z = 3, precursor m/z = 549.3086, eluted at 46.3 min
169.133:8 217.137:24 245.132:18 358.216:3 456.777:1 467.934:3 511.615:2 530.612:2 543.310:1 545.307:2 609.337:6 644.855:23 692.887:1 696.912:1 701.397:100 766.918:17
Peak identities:
217.137: a2
245.132: b2
358.216: b3
467.934: y12+++
511.615: y13+++
543.310: p-H2O+++
545.307: y9++
609.337: y10++
644.855: y11++
692.887: y12-NH3++
701.397: y12++
766.918: y13++
Putative peptide: LMLAQETLQLMRAK
Confidence in the match: 0.90
Close rivals: none close
Theoretical neutral mass: 1644.9055 Da
Cleavages seen: 5 of 13
Residues whose order the peaks leave open: E6-K14

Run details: Conditions of this sample: run type: standard. MS/MS fragmentation: HCD. These are synthetic peptides, not a digest.